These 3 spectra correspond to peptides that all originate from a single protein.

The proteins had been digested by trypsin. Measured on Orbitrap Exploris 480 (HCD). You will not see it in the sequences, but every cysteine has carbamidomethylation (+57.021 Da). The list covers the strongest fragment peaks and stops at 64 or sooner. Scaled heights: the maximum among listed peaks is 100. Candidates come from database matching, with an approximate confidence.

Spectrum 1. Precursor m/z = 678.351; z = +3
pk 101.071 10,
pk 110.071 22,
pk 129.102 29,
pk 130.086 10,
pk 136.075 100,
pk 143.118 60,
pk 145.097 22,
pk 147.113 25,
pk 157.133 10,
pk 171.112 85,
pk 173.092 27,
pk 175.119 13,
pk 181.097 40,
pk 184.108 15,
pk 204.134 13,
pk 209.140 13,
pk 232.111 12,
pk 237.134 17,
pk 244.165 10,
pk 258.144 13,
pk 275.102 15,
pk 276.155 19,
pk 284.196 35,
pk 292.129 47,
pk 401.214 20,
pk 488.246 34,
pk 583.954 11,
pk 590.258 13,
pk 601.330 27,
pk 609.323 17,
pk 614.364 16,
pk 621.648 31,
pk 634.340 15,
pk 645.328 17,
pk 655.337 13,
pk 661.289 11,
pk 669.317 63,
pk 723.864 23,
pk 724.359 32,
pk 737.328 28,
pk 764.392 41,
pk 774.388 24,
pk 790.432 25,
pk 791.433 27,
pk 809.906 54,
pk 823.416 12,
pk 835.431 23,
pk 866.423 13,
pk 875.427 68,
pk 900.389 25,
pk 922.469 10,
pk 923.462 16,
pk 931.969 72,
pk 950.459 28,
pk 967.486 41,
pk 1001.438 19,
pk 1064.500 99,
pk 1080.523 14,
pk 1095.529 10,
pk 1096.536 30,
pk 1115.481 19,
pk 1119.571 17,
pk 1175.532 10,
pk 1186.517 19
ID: VALMATHTKEQVDYAVEK - confident
Marked peaks:
| m/z | ion |
|---|---|
| 147.113 | y1+ |
| 276.155 | y2+ |
| 609.323 | y5+ |
| 823.416 | y7+ |
| 1080.523 | y9+ |
| 655.337 | y11++ |
| 723.864 | y12++ |
| 774.388 | y13++ |
| 809.906 | y14++ |
| 875.427 | y15++ |
| 583.954 | y15+++ |
| 931.969 | y16++ |
| 621.648 | y16+++ |
| 967.486 | y17++ |
| 645.328 | y17+++ |
| 171.112 | b2+ |
| 284.196 | b3+ |
| 129.102 | y1-H2O+ |
| 130.086 | y1-NH3+ |
| 258.144 | y2-H2O+ |
| 866.423 | y15-H2O++ |
| 923.462 | y16-NH3++ |
| 143.118 | a2+ |
| 145.097 | int(AT-CO) |
| 173.092 | int(AT) |
| 101.071 | imm Q |
| 110.071 | imm H |
| 136.075 | imm Y |
| 724.359 | y12++ M+1 |

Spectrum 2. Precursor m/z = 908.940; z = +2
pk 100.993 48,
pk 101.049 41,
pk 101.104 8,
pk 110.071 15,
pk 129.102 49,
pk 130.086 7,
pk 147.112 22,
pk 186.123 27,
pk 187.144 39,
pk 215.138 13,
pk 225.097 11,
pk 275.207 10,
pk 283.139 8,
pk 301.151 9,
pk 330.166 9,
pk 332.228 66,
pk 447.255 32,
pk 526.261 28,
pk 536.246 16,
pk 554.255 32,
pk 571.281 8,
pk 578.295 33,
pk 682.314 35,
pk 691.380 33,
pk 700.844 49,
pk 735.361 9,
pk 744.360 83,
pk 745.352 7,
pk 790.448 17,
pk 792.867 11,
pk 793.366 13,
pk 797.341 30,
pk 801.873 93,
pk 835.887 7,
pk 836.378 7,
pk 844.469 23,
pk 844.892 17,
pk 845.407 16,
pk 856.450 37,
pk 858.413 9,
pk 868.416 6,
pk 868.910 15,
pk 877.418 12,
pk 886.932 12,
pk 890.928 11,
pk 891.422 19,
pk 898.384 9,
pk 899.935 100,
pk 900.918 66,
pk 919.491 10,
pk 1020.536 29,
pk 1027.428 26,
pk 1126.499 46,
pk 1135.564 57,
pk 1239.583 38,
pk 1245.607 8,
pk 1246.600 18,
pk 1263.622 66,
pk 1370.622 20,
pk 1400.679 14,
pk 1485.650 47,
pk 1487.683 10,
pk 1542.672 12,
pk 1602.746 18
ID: TIDSHQDTEVLMDGKK - confident
Marked peaks:
| m/z | ion |
|---|---|
| 147.112 | y1+ |
| 275.207 | y2+ |
| 332.228 | y3+ |
| 447.255 | y4+ |
| 578.295 | y5+ |
| 691.380 | y6+ |
| 790.448 | y7+ |
| 919.491 | y8+ |
| 1020.536 | y9+ |
| 1135.564 | y10+ |
| 1263.622 | y11+ |
| 1400.679 | y12+ |
| 700.844 | y12++ |
| 744.360 | y13++ |
| 1602.746 | y14+ |
| 801.873 | y14++ |
| 858.413 | y15++ |
| 215.138 | b2+ |
| 330.166 | b3+ |
| 554.255 | b5+ |
| 682.314 | b6+ |
| 797.341 | b7+ |
| 898.384 | b8+ |
| 1027.428 | b9+ |
| 1126.499 | b10+ |
| 1239.583 | b11+ |
| 1370.622 | b12+ |
| 1485.650 | b13+ |
| 1542.672 | b14+ |
| 835.887 | b15++ |
| 129.102 | y1-H2O+ |
| 130.086 | y1-NH3+ |
| 1245.607 | y11-H2O+ |
| 1246.600 | y11-NH3+ |
| 735.361 | y13-H2O++ |
| 792.867 | y14-H2O++ |
| 793.366 | y14-NH3++ |
| 536.246 | b5-H2O+ |
| 187.144 | a2+ |
| 526.261 | a5+ |
| 899.935 | prec-H2O++ |
| 186.123 | int(GK) |
| 225.097 | int(SH) |
| 301.151 | int(DGK) |
| 110.071 | imm H |

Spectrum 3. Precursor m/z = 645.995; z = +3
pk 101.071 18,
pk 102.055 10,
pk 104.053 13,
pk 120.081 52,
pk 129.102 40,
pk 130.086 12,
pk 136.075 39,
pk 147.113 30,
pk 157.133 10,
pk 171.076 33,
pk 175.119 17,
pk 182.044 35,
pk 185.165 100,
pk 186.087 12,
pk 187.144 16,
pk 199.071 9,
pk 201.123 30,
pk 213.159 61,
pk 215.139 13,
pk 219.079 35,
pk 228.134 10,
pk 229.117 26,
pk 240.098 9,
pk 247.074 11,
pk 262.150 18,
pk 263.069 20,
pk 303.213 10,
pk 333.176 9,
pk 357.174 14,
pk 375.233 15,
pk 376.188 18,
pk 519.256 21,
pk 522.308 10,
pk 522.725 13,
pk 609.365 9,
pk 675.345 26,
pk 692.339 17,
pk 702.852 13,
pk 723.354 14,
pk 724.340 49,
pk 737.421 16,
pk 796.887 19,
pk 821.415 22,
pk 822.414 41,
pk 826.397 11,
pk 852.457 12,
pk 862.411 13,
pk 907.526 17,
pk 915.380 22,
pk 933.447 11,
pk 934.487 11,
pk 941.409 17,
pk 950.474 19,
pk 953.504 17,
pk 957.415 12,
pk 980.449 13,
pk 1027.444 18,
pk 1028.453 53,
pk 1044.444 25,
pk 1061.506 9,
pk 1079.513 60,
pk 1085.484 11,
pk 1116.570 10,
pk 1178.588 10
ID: VLMFGSNAYTGLTYDKR - confident
Marked peaks:
| m/z | ion |
|---|---|
| 175.119 | y1+ |
| 303.213 | y2+ |
| 852.457 | y7+ |
| 953.504 | y8+ |
| 1116.570 | y9+ |
| 723.354 | y13++ |
| 796.887 | y14++ |
| 862.411 | y15++ |
| 213.159 | b2+ |
| 185.165 | a2+ |
| 104.053 | imm M |
| 120.081 | imm F |
| 136.075 | imm Y |
Likely also present: LVEQFGVWGEK (2+), giving y1+ 147.113, y3+ 333.176, y4+ 519.256, y6+ 675.345, y7+ 822.414, y8+ 950.474, y9+ 1079.513, y10+ 1178.588

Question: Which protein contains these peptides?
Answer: Aminotransferase class I/II-fold pyridoxal phosphate-dependent enzyme (DW712_12565, A0A139KR80, Bacteroides intestinalis).

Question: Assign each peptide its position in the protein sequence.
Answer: TIDSHQDTEVLMDGKK (28-43), VLMFGSNAYTGLTYDKR (44-60), VALMATHTKEQVDYAVEK (366-383).

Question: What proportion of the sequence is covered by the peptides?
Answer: Sequence coverage is 13% (51 of 395 residues).